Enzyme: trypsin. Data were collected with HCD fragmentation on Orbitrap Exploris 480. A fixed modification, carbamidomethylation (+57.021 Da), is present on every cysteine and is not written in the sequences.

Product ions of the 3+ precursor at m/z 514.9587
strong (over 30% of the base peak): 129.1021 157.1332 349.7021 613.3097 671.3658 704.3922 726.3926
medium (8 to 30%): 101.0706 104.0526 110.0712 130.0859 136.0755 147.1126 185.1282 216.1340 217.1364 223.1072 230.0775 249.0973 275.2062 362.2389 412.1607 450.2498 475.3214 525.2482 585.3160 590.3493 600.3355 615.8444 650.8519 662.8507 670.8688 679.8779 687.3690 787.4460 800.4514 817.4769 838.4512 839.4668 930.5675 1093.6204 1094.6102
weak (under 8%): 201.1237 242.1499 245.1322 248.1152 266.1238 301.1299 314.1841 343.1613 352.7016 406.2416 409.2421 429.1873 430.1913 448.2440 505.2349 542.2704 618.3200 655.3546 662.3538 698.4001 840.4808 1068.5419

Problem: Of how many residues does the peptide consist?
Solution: 13 amino acid residues.

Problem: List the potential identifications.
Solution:
1) AIQHYLLNDLSKK (99%)

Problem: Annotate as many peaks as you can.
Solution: 101.07 [imm(Q)]; 110.07 [imm(H)]; 129.10 [y1-H2O]; 130.09 [y1-NH3]; 136.08 [imm(Y)]; 147.11 [y1]; 157.13 [a2]; 185.13 [b2]; 201.12 [int(LS)]; 216.13 [int(SK)]; 230.08 [int(ND)]; 242.15 [int(IQ)]; 266.12 [int(QH)]; 275.21 [y2]; 301.13 [int(HY)]; 343.16 [int(LND)]; 352.70 [y6²⁺]; 362.24 [y3]; 409.24 [y7²⁺]; 429.19 [int(QHY)]; 430.19 [int(NDLS)]; 450.25 [b4]; 475.32 [y4]; 542.27 [int(IQHY)]; 585.32 [a5]; 590.35 [y5]; 613.31 [b5]; 615.84 [y10²⁺]; 670.87 [y11-H2O²⁺]; 671.37 [y11-NH3²⁺]; 679.88 [y11²⁺]; 687.37 [y6-NH3]; 698.40 [a6]; 704.39 [y6]; 726.39 [b6]; 800.45 [y7-NH3]; 817.48 [y7]; 839.47 [b7]; 930.57 [y8]; 1068.54 [b9]; 1093.62 [y9]

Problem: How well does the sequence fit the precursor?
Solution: By calculation the m/z is 514.9595, which means an error of -1.5 ppm.

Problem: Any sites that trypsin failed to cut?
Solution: The sequence shows 1: after K12.

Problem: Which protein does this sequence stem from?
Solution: Chaperone protein ClpB (clpB1, A0A6N2XF35, Bacteroides intestinalis), residues 825 to 837 (other genes whose proteins hold it: 2).

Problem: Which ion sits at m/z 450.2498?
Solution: That peak, m/z 450.2498, is b4: the first 4 residues (AIQH), charge 1+.